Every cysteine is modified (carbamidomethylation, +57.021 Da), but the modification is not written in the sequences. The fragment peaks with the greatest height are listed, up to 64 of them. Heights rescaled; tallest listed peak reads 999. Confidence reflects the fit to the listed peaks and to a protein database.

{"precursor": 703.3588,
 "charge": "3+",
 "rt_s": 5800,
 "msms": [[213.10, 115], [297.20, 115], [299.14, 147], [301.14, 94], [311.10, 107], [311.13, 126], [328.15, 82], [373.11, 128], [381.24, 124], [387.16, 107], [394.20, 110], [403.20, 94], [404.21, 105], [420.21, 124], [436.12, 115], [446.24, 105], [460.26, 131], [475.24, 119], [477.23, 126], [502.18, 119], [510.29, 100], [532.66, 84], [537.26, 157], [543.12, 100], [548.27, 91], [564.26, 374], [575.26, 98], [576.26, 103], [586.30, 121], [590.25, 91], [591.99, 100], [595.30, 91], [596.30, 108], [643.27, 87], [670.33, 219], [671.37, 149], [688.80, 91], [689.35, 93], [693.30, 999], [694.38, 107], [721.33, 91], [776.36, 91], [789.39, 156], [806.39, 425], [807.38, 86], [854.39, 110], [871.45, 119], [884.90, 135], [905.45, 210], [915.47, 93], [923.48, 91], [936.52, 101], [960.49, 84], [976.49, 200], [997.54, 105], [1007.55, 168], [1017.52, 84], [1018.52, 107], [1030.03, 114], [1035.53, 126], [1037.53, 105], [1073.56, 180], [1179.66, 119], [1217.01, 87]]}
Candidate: SGPWFLVTFPAVIESGSDAK 0.90
Modifications: none; Precursor error: -3.8 ppm; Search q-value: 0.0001
Fragment assignments: y_4 at 420.21; y_5 at 477.23; y_6 at 564.26; y_7 at 693.30; y_8 at 806.39; y_9 at 905.45; y_10 at 976.49; y_11++ at 537.26; b_5 at 575.26; b_9 at 1035.53; b_6-H2O at 670.33; b_9-H2O at 1017.52; internal PAVI at 381.24; b_9-H2O 13C at 1018.52

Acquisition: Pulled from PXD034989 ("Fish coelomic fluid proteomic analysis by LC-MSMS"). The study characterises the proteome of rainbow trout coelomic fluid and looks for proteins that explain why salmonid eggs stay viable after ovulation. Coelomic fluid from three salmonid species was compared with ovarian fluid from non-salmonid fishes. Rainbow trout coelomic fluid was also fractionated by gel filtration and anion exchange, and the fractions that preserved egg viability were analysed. Digestion: trypsin. Note that the instrument was timsTOF Pro.